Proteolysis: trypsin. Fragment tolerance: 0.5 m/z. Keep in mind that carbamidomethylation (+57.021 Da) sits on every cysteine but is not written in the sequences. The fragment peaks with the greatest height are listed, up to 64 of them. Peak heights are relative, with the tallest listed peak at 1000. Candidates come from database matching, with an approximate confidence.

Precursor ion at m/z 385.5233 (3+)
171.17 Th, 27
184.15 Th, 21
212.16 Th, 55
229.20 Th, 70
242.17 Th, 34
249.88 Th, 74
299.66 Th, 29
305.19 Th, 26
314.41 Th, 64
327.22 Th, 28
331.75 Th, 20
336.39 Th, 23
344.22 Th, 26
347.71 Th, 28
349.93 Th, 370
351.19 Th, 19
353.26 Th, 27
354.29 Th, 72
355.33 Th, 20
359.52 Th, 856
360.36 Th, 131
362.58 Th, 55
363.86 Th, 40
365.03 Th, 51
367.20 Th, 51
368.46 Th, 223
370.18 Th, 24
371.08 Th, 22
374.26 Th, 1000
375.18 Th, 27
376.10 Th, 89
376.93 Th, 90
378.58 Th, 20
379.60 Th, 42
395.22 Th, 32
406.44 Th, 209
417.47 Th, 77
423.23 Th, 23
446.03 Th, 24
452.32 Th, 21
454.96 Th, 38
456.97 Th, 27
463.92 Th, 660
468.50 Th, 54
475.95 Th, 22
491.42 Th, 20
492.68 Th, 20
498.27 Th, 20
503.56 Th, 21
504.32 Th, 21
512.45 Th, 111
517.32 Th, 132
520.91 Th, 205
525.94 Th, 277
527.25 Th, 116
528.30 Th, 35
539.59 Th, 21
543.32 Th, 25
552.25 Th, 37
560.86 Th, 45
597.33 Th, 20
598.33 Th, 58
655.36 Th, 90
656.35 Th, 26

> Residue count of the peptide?
The peptide has 10 residues.

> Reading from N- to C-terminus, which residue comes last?
Arginine, written R.

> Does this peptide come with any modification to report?
No, nothing to report.

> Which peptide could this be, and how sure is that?
NNDIAESHVR
Posterior probability: 99%

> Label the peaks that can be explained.
- y4, 498.27
- y6++, 349.93
- y7++, 406.44
- y8++, 463.92
- y9++, 520.91
- b3, 344.22

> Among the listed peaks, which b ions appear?
b3.